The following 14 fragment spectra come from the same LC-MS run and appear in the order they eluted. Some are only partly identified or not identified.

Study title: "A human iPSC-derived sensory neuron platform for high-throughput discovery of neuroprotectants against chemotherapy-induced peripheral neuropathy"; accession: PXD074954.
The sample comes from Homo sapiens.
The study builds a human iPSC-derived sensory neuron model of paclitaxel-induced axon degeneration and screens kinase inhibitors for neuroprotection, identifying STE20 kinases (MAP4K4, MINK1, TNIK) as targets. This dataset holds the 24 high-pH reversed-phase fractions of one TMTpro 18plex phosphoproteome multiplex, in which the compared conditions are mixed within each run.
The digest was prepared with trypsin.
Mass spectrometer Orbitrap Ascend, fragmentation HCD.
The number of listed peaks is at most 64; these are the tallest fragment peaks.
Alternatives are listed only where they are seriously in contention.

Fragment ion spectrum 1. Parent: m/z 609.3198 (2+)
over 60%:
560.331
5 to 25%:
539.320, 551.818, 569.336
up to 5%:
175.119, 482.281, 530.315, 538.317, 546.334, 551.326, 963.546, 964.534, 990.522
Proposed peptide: (tmtpro)-RS(ph)QSVTR, probability 25%; alternatively (tmtpro)-RSQS(ph)VTR, probability 25%; alternatively (tmtpro)-RSQSVT(ph)R, probability 10%
Annotation (top candidate): y1 (175.119), p-H3PO4++ (560.331)

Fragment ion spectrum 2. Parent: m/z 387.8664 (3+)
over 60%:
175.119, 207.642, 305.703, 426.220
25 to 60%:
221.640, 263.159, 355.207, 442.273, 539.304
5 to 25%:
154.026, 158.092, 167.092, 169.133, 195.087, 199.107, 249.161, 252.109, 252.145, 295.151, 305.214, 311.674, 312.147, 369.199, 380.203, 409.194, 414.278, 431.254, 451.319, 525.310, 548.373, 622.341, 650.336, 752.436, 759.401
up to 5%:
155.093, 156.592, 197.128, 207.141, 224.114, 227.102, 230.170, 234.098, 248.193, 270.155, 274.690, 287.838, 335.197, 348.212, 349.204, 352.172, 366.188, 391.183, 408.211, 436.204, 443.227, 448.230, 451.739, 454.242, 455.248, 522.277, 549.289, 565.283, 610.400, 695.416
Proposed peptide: (tmtpro)-HT(ph)LGGHR, probability 99%
Formula: C40[13C]7H78N15[15N]2O15P | Calculated mass: 1160.5776 Da | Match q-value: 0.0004
Annotation: y2++ (156.592), y1-NH3 (158.092), int. GH-CO (167.092), y1 (175.119), int. GH (195.087), b1++ (221.640), int. GGH (252.109), b2-H3PO4++ (263.159), y5++ (270.155), y2-NH3 (295.151), tag ion (305.214), y6-H3PO4++ (311.674), b2++ (312.147), b4-H3PO4++ (348.212), y3-NH3 (352.172), p-H3PO4+++ (355.207), y3 (369.199), y4-H2O (408.211), y4-NH3 (409.194), a1 (414.278), y4 (426.220), b1 (442.273), y5-NH3 (522.277), b2-H3PO4 (525.310), y5 (539.304), y6-H3PO4 (622.341), b4-H3PO4 (695.416), b5-H3PO4 (752.436)

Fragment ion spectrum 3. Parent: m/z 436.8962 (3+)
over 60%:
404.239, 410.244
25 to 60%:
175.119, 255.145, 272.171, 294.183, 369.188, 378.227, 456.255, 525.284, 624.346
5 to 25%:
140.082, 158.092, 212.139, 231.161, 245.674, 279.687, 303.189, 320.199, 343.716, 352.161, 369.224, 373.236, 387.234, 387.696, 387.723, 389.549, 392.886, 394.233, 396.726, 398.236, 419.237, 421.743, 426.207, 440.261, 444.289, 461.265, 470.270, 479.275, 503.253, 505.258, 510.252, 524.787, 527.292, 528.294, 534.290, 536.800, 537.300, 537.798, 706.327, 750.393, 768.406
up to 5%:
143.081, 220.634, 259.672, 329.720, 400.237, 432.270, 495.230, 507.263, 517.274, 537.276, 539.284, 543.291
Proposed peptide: (tmtpro)-RPQS(ph)PSPR, probability 98%
Formula: C46[13C]7H91N16[15N]2O18P | Calculated mass: 1307.6672 Da | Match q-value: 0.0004
Annotation: y1-NH3 (158.092), y1 (175.119), b1++ (231.161), y2-NH3 (255.145), y2 (272.171), b2++ (279.687), b3++ (343.716), b4-H3PO4++ (378.227), p-H3PO4+++ (404.239), y4 (456.255), b6-H3PO4++ (470.270), b6-H2O++ (510.252), y7-H3PO4 (750.393)

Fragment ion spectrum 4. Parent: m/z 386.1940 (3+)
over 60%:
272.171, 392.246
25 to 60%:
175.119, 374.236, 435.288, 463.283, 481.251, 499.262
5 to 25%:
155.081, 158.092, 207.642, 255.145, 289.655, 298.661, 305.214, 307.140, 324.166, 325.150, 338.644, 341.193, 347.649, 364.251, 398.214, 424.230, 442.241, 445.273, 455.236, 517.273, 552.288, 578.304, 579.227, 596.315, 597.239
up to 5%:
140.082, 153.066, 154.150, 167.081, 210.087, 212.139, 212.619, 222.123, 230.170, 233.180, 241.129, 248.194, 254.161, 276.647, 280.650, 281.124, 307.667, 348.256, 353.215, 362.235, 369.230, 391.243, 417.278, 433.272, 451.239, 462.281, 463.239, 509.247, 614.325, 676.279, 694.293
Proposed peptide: (tmtpro)-SAPGTS(ph)PR, probability 98%
Formula: C39[13C]7H79N12[15N]2O18P | Calculated mass: 1155.5610 Da | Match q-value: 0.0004
Annotation: int. PG (155.081), y1-NH3 (158.092), y1 (175.119), y2-H2O (254.161), y2-NH3 (255.145), y2 (272.171), y6-H3PO4++ (298.661), tag ion (305.214), y6-H2O++ (338.644), y3-H3PO4 (341.193), y6++ (347.649), a1 (364.251), b1 (392.246), a2 (435.288), y4-H3PO4 (442.241), b2-H2O (445.273), b2 (463.283), y5-H3PO4 (499.262), y5-H2O (579.227), y6-H3PO4 (596.315), y5 (597.239), y6-H2O (676.279), y6 (694.293)

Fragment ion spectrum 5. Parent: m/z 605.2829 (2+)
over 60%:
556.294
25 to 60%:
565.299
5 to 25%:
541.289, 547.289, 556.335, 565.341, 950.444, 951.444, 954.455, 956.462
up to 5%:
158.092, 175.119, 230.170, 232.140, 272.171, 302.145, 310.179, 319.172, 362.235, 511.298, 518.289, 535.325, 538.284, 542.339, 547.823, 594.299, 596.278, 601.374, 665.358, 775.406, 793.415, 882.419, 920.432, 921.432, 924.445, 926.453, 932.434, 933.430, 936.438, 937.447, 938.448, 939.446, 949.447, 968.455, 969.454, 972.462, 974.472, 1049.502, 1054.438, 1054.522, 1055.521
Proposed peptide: (tmtpro)-GSS(ph)FQSGR, probability 60%; alternatively (tmtpro)-GS(ph)SFQSGR, probability 35%
Annotation (top candidate): y1-NH3 (158.092), y1 (175.119), y2 (232.140), y3-NH3 (302.145), y3 (319.172), b1 (362.235), b3-H3PO4 (518.289), p-H3PO4++ (556.294), y5 (594.299), p-H2O++ (596.278), b4-H3PO4 (665.358), b5-H3PO4 (793.415)

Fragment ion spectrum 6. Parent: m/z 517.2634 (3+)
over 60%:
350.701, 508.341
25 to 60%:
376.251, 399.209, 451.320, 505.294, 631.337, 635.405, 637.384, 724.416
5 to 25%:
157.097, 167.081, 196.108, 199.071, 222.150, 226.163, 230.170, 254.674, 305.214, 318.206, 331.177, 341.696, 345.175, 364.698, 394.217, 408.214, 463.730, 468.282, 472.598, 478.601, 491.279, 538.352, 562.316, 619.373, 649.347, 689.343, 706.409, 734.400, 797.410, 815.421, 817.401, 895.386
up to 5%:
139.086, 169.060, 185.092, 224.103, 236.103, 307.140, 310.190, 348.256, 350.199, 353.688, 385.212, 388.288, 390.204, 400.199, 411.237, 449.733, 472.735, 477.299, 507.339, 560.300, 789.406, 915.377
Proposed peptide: (tmtpro)-AEGS(ph)PSEGK(tmtpro), probability 98%
Formula: C50[13C]14H107N12[15N]4O25P | Calculated mass: 1548.7682 Da | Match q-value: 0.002
Annotation: int. PS-CO (157.097), int. PS-H2O (167.081), int. PS (185.092), y1++ (226.163), y2++ (254.674), tag ion (305.214), y3-H2O++ (310.190), a1 (348.256), b1 (376.251), y5++ (411.237), y1 (451.320), a2 (477.299), b2 (505.294), y2 (508.341), b3 (562.316), y3-H2O (619.373), b4-H3PO4 (631.337), y3 (637.384), y4-H2O (706.409), y4 (724.416), b6-H3PO4 (815.421), b6-H2O (895.386)

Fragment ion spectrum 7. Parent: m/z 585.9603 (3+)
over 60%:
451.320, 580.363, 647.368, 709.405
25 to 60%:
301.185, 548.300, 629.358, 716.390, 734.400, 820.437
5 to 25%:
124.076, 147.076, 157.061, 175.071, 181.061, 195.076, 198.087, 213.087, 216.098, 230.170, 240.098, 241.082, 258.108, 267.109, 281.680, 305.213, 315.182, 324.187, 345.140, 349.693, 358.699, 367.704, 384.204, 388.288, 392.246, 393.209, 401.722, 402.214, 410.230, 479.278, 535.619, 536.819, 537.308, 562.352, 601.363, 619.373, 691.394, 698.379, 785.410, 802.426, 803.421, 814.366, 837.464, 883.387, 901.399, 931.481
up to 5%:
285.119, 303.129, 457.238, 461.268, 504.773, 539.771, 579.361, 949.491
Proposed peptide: (tmtpro)-SSS(ph)VSSQEEK(tmtpro), probability 95%
Formula: C57[13C]14H121N14[15N]4O30P | Calculated mass: 1754.8585 Da | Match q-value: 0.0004
Annotation: int. SS-CO (147.076), int. SS-H2O (157.061), int. SS (175.071), int. SQ-H2O (198.087), int. SQ (216.098), int. QE-H2O (240.098), int. QE (258.108), y2-H2O++ (281.680), int. SSQ-H2O (285.119), int. SSQ (303.129), tag ion (305.213), int. SQE (345.140), b1 (392.246), y4-H2O++ (410.230), y1 (451.320), b2-H2O (461.268), b2 (479.278), b3-H3PO4 (548.300), y2-H2O (562.352), y2 (580.363), b4-H3PO4 (647.368), y3-H2O (691.394), y3 (709.405), b5-H3PO4 (734.400), b5-H2O (814.366), y4-NH3 (820.437), y4 (837.464), b6-H2O (901.399), b7-H3PO4 (949.491)

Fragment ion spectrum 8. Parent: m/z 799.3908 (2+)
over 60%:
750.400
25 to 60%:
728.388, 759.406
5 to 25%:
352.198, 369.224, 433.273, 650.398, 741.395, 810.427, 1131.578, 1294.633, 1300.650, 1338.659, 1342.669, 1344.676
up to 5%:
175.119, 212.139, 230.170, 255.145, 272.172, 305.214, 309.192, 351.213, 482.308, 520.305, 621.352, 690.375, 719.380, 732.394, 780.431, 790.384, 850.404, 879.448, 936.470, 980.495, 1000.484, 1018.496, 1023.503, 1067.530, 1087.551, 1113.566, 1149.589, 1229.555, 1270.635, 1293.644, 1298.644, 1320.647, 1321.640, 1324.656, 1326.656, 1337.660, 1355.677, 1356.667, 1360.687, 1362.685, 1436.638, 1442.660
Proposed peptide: (tmtpro)-QSTS(ph)C(cam)PALPPR, probability 99%
Formula: C58[13C]7H110N17[15N]2O23PS | Calculated mass: 1596.7656 Da | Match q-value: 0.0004
Annotation: y1 (175.119), y2-NH3 (255.145), y2 (272.172), tag ion (305.214), y3-H2O (351.213), y3-NH3 (352.198), y3 (369.224), b1 (433.273), y4 (482.308), b2 (520.305), b3 (621.352), y6 (650.398), b4-H3PO4 (690.375), p-H3PO4++ (750.400), p-H2O++ (790.384), y7 (810.427), b5-H3PO4 (850.404), y8-H3PO4 (879.448), y9-H3PO4 (980.495), b7-H3PO4 (1018.496), y10-H3PO4 (1067.530), b8-H3PO4 (1131.578), b8 (1229.555)

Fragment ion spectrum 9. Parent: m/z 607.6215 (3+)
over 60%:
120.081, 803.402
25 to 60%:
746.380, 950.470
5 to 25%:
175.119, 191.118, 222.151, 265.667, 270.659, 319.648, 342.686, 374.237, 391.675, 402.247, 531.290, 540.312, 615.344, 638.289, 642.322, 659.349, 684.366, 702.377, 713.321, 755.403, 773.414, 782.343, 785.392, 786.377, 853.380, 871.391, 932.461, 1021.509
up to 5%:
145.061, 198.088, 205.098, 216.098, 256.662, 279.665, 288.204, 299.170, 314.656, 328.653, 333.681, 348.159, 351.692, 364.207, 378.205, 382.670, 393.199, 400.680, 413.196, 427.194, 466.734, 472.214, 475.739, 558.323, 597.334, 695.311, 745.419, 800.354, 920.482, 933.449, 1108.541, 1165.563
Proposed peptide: (tmtpro)-S(ph)PSGSAFGSQENLR, probability 99%
Formula: C67[13C]7H119N20[15N]2O29P | Calculated mass: 1819.8426 Da | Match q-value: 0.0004
Annotation: immonium F (120.081), int. SG (145.061), y1 (175.119), int. SQ-H2O (198.088), int. FG (205.098), int. SQ (216.098), y2 (288.204), y7-H2O++ (393.199), y3 (402.247), y8-H2O++ (466.734), b1 (472.214), y8++ (475.739), y4 (531.290), b3-H3PO4 (558.323), b4-H3PO4 (615.344), b3-H2O (638.289), y5-NH3 (642.322), y5 (659.349), b4-H2O (695.311), b5-H3PO4 (702.377), b4 (713.321), y6 (746.380), b6-H3PO4 (773.414), b5-H2O (782.343), y7-H2O (785.392), y7-NH3 (786.377), b5 (800.354), y7 (803.402), b6-H2O (853.380), b6 (871.391), b7-H3PO4 (920.482), y8-H2O (932.461), y8-NH3 (933.449), y8 (950.470), y9 (1021.509), y10 (1108.541), y11 (1165.563)

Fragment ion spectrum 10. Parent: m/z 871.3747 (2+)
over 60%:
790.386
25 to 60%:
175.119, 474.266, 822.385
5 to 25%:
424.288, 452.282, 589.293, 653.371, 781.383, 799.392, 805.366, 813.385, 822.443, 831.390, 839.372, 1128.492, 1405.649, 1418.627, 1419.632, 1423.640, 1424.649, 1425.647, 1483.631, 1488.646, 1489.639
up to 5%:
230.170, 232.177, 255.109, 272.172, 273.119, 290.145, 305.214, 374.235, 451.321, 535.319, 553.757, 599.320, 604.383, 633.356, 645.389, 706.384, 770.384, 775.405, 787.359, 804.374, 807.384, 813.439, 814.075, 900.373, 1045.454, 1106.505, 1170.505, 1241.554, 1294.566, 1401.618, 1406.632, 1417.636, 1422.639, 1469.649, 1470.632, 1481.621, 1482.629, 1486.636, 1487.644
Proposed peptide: (tmtpro)-FM(ox)GNS(ph)SEDALDR, probability 90%; alternatively (tmtpro)-FM(ox)GNSS(ph)EDALDR, probability 10%
Formula: C62[13C]7H110N17[15N]2O29PS | Calculated mass: 1740.7351 Da | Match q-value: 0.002
Annotation (top candidate): y1 (175.119), y2-NH3 (273.119), y2 (290.145), tag ion (305.214), a1 (424.288), b1 (452.282), y4 (474.266), b2-CH4SO (535.319), y5 (589.293), b2 (599.320), b4-CH4SO (706.384), b4 (770.384), y7-H2O (787.359), y7 (805.366), p-H3PO4++ (822.385), p-CH4SO++ (839.372), y10-H3PO4 (1045.454), b8-H3PO4 (1170.505), b11-H3PO4 (1469.649)

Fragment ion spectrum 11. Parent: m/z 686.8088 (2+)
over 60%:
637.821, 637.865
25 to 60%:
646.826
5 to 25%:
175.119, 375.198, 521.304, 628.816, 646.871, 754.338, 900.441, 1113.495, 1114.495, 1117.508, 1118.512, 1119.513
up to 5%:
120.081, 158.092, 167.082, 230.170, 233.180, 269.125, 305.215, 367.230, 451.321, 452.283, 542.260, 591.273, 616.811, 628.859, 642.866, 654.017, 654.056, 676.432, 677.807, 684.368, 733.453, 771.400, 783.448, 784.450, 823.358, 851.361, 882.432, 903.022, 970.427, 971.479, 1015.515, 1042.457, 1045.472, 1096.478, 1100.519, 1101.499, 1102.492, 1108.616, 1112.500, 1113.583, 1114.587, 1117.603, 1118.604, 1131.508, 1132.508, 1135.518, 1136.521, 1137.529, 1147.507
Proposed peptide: (tmtpro)-FS(ph)YSEAER, probability 99%
Formula: C51[13C]7H87N12[15N]2O22P | Calculated mass: 1371.6033 Da | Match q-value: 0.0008
Annotation: immonium F (120.081), y1-NH3 (158.092), y1 (175.119), tag ion (305.215), y3 (375.198), b1 (452.283), b2-H3PO4 (521.304), y5 (591.273), p-H3PO4++ (637.821), p-H2O++ (677.807), b3-H3PO4 (684.368), y6 (754.338), b4-H3PO4 (771.400), y7-H3PO4 (823.358), b4-H2O (851.361), b5-H3PO4 (900.441), b6-H3PO4 (971.479), b7-H3PO4 (1100.519)

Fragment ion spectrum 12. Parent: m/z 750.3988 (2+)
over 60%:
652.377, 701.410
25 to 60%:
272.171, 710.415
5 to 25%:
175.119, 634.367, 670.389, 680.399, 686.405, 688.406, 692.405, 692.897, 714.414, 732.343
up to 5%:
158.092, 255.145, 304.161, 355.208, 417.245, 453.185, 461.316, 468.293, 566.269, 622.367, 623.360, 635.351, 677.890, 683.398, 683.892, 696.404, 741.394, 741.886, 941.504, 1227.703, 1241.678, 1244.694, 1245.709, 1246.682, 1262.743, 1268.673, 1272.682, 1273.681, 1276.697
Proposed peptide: (tmtpro)-RASS(ph)PSLIER, probability 95%
Formula: C54[13C]7H108N17[15N]2O22P | Calculated mass: 1498.7829 Da | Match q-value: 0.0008
Annotation: y1-NH3 (158.092), y1 (175.119), y2 (304.161), y3 (417.245), b1 (461.316), b4-H3PO4 (688.406), y6-H2O (696.404), p-H3PO4++ (701.410), y6 (714.414), p-H2O++ (741.394), p-NH3++ (741.886), y9-H3PO4 (941.504), b9-H3PO4 (1227.703)

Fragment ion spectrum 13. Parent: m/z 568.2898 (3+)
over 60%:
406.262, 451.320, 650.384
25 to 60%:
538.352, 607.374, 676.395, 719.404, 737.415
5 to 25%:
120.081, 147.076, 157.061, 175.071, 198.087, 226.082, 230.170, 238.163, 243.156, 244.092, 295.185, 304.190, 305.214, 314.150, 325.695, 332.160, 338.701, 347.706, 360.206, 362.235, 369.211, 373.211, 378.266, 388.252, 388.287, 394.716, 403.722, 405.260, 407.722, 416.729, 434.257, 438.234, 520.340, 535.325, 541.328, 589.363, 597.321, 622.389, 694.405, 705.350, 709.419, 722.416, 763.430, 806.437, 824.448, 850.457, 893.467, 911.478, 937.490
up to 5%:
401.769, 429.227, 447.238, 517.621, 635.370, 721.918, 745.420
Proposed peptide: (tmtpro)-TPFSSSSS(ph)SK(tmtpro), probability 95%
Formula: C58[13C]14H118N13[15N]4O27P | Calculated mass: 1701.8472 Da | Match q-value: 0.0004
Annotation: immonium F (120.081), int. SS-CO (147.076), int. SS-H2O (157.061), int. SS (175.071), y3-H3PO4++ (304.190), tag ion (305.214), int. PFS-H2O (314.150), int. PFS (332.160), y4-H3PO4++ (347.706), a1 (378.266), b1 (406.262), y1 (451.320), y2-H2O (520.340), y2 (538.352), y3-H3PO4 (607.374), a3 (622.389), b3 (650.384), y4-H3PO4 (694.405), y3 (705.350), a4 (709.419), b4-H2O (719.404), b4 (737.415), b5-H2O (806.437), b5 (824.448), b6-H2O (893.467), b6 (911.478)

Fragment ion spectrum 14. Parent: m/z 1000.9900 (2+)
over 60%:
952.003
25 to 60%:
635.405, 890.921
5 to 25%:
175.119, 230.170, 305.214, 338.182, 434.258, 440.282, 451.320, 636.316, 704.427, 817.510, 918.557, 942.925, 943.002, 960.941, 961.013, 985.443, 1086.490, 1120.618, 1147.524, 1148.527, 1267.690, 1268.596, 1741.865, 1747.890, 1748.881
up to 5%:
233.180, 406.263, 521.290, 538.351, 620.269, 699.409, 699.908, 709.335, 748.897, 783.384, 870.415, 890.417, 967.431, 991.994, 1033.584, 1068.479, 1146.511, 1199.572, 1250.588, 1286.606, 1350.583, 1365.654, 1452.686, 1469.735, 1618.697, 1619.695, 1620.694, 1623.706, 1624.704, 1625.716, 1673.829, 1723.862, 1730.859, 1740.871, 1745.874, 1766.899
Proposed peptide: (tmtpro)-ESDFSDTLS(ph)PSK(tmtpro), probability 99%
Formula: C71[13C]14H136N15[15N]4O33P | Calculated mass: 1999.9637 Da | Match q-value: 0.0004
Annotation: tag ion (305.214), a1 (406.263), b1 (434.258), y1 (451.320), b2 (521.290), y2 (538.351), y3 (635.405), b3 (636.316), y4-H3PO4 (704.427), b4 (783.384), y5-H3PO4 (817.510), b5 (870.415), y6-H3PO4 (918.557), p-H3PO4++ (952.003), b6-H2O (967.431), b6 (985.443), y7-H3PO4 (1033.584), b7-H2O (1068.479), b7 (1086.490), y8-H3PO4 (1120.618), b8 (1199.572), y9-H3PO4 (1267.690), b9-H3PO4 (1268.596), y9 (1365.654), b11-H3PO4 (1452.686), y11-H3PO4 (1469.735)